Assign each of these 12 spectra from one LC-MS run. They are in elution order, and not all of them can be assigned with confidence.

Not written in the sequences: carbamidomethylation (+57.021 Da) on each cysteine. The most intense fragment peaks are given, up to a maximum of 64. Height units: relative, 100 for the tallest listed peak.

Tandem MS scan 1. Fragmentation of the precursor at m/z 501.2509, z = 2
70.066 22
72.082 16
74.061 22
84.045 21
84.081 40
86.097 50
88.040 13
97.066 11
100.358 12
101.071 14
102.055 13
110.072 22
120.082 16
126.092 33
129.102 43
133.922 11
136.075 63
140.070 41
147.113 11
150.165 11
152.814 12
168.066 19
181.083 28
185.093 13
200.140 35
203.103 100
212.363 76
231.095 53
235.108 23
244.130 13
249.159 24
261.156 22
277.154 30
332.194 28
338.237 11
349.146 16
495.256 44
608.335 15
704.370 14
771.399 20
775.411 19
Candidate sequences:
1. TEYLYANK	firm
Modified residues: none
Mass error: +0.7 ppm
Residues whose order the peaks leave open: T1-E2
Ions assigned: a2 203.103; imm. Y 136.075; b2 231.095; imm. L/I 86.097; y4 495.256; y1-H2O 129.102; imm. K-NH3 84.081; internal YL 277.154; y3 332.194; internal YL-CO 249.159; internal YA 235.108; a1 74.061; y2 261.156; imm. E-H2O 84.045; y6 771.399; y5 608.335; imm. E 102.055; y2-NH3 244.130; y1 147.113

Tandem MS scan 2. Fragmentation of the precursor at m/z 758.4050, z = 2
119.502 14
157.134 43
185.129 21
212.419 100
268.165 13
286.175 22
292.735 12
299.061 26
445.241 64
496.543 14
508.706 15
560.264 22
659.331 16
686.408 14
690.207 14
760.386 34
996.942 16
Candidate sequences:
1. AITATQK(ac)TVDGPSGK	good
Modified residues: acetylation on K7
Mass error: +0.9 ppm
Residues whose order the peaks leave open: A1-I2, A4-K7, G11-K15
Ions assigned: y5 445.241; a2 157.134; y8 760.386; b3 286.175; y6 560.264; b2 185.129; y7 659.331; b3-H2O 268.165

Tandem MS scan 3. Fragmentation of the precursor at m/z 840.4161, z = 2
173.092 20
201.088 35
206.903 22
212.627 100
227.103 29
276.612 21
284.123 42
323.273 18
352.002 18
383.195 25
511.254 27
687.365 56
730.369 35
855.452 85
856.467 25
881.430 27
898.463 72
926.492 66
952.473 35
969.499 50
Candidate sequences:
1. AEAGPEGVAPAPEGEK(carb)K	speculative
Ions assigned: y8 898.463; y9 969.499; internal GPE 284.123; y6 730.369; b2 201.088; y9-NH3 952.473; y8-NH3 881.430; internal PEGV 383.195; a2 173.092

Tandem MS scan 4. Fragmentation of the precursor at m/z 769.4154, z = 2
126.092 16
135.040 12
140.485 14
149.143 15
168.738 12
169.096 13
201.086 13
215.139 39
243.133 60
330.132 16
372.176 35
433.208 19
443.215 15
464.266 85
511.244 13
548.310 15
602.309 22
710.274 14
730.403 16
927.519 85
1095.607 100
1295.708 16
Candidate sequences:
1. IEEAPAPGIK(ac)SEVR	fair
Ions assigned: y10 1095.607; y8 927.519; y8²⁺ 464.266; b2 243.133; a2 215.139; b3 372.176; y12 1295.708; imm. K(ac)-NH3 126.092; b4 443.215; y10²⁺ 548.310; internal EA 201.086; internal AP 169.096

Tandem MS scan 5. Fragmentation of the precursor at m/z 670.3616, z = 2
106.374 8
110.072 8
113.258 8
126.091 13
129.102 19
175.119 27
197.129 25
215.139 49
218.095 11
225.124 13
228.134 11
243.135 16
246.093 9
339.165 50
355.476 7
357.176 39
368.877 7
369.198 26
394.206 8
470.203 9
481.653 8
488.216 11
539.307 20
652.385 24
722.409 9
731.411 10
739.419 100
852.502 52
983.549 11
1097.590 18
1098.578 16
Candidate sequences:
1. ELNMLSLK(ac)GHR	firm
Modified residues: acetylation on K8
Mass error: +0.6 ppm
Residues whose order the peaks leave open: E1-L2, G9-H10
Ions assigned: y6 739.419; y7 852.502; b3-H2O 339.165; a2 215.139; b3 357.176; y1 175.119; y3 369.198; y5 652.385; y4 539.307; y9 1097.590; b2 243.135; imm. K(ac)-NH3 126.091; b2-H2O 225.124; y8 983.549; b4 488.216; internal LN 228.134; b4-H2O 470.203; imm. H 110.072

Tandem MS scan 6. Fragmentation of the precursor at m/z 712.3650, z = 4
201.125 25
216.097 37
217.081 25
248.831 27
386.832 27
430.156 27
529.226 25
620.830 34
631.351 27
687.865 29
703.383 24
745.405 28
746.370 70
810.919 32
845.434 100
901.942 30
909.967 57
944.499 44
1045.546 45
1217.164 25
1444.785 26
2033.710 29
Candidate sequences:
1. GKPIHHFLGTSTFSQYTVVDENAVAK	speculative
Ions assigned: y8 845.434; y7 746.370; y10 1045.546; y9 944.499; internal SQ 216.097; b15-H2O²⁺ 810.919; y6 631.351; internal DENA 430.156; y2-NH3 201.125; b13-H2O²⁺ 703.383

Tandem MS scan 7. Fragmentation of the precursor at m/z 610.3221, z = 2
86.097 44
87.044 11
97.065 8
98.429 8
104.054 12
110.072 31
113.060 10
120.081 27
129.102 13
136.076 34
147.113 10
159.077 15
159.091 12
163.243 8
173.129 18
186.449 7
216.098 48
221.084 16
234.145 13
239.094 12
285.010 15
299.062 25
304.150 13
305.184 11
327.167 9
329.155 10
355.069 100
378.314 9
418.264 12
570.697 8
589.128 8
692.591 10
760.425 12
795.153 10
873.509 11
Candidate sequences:
1. TGGMLDNILASK	firm
Modified residues: none
Mass error: +1.5 ppm
Residues whose order the peaks leave open: T1-G2, D6-I8
Ions assigned: b3 216.098; imm. L/I 86.097; b2 159.077; y2 234.145; y1-H2O 129.102; imm. M 104.054; y7 760.425; y4 418.264; y3 305.184; y8 873.509; y1 147.113

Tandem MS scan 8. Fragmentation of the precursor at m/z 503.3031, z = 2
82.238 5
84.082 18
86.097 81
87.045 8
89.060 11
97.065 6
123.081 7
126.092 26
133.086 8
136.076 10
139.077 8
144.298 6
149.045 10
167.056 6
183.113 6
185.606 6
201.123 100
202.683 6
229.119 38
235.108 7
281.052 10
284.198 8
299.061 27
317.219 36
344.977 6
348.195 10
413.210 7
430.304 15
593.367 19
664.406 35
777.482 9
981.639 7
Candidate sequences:
1. DLIAYLKK(ac)	tentative
2. DLIAYLK(ac)K	tentative
Ions assigned, assuming the first: a2 201.123; imm. L/I 86.097; b2 229.119; y2 317.219; y5 664.406; imm. K(ac)-NH3 126.092; y4 593.367; imm. K-NH3 84.082; y3 430.304; internal IAY 348.195; imm. Y 136.076; y6 777.482; internal AY 235.108

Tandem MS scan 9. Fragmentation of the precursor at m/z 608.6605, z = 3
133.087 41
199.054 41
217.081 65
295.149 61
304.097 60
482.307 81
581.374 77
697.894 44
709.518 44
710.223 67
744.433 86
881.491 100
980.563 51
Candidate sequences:
1. TDNVVDTVVHYVPLPR	good
Modified residues: none
Mass error: +1.1 ppm
Residues whose order the peaks leave open: T1-D2, N3-V4, V5-V8, P13-R16
Ions assigned: y7 881.491; y6 744.433; y4 482.307; y5 581.374; b2 217.081; y8 980.563; y12²⁺ 697.894

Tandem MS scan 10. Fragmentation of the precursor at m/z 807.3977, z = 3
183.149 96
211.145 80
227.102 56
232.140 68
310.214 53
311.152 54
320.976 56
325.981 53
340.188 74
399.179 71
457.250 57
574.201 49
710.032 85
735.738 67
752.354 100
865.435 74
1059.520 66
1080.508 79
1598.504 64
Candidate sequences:
1. NFHFILFNNVDGHLYELDGR	good
Modified residues: none
Mass error: +0.1 ppm
Residues whose order the peaks leave open: N1-H3, F4-D11, G12-H13, Y15-D18, G19-R20
Ions assigned: y6 752.354; y7 865.435; b3 399.179; y2 232.140; y9 1059.520

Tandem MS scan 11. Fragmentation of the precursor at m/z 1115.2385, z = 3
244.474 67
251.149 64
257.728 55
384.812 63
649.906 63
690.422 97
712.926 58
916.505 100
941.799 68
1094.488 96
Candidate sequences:
1. LHQVFHSVLENLTNVMSGFCLPEPVFSIK via the M+1 peak	tentative
Ions assigned: y8 916.505; y6 690.422; b2 251.149

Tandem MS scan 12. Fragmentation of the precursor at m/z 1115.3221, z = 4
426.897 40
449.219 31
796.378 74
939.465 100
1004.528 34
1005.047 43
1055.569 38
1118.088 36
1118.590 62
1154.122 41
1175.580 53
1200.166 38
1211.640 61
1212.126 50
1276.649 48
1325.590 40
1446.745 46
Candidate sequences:
1. LADLMEQHQEELATIEALDAGAVYTLALK(ac)THVGMSIQTFR via the M+2 peak	tentative
Ions assigned: y8 939.465; b14-H2O²⁺ 796.378; y20²⁺ M+1 1118.590; y10 1175.580; y11 1276.649; y12 1446.745; y20²⁺ 1118.088; y17²⁺ 1004.528

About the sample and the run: The biological source of the sample is Homo sapiens. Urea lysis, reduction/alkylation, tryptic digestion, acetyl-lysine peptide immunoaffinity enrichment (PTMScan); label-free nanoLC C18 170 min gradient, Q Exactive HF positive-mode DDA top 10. Sample details: strain: SGBS; material: differentiating adipocytes (cells); treatment: adipogenic differentiation; extract: acetyl-lysine immunoaffinity enriched peptides. Enzyme: trypsin. Source instrument: Q Exactive HF.